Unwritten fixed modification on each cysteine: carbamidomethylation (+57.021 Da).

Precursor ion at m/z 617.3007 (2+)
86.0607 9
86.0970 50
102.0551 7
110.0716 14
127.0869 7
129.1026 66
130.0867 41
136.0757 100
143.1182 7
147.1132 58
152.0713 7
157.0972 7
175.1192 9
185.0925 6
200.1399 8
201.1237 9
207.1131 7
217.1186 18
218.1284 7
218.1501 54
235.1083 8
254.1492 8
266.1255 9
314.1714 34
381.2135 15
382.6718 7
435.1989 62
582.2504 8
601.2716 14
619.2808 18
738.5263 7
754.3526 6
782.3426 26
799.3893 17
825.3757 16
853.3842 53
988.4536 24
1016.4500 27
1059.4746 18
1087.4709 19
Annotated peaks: 129.1026 y_1-18; 130.0867 y_1-17; 136.0757 imm(Y); 147.1132 y_1; 157.0972 internal PS-28; 185.0925 internal PS; 200.1399 y_2-18; 201.1237 y_2-17; 207.1131 internal YA-28; 218.1501 y_2; 235.1083 internal YA; 381.2135 y_3; 382.6718 b_6-18^2+; 435.1989 b_3; 601.2716 b_5-18; 619.2808 b_5; 754.3526 a_6; 782.3426 b_6; 799.3893 y_7; 853.3842 b_7; 988.4536 a_8; 1016.4500 b_8; 1059.4746 y_9-18; 1087.4709 b_9
Plausible peptides:
- RYDPSYAYAK (prob. 99%)
Calculated monoisotopic mass: 1232.5826 Da | From protein: Oxidoreductase, NAD-binding domain protein (ANACAC_02116, B0MFL7) | Protein positions: 128-137 | Protein's organism: Anaerostipes caccae | Precursor neutral mass: 1232.587 Da | Residues whose order the peaks leave open: R1-D3, P4-S5

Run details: Species listed for the study: Anaerostipes caccae and Pseudoramibacter alactolyticus. Proteomics of the chain-elongating bacteria Pseudoramibacter alactolyticus and Anaerostipes caccae grown on lactate with added acetate. For P. alactolyticus, the effect of leaving out acetate on the soluble proteome was also tested by comparing cultures grown on lactate with and without acetate. Experimental condition: material: cells; time: mid-exponential phase. Proteolytic enzyme: trypsin. Precursors were fragmented using HCD; instrument: Q Exactive.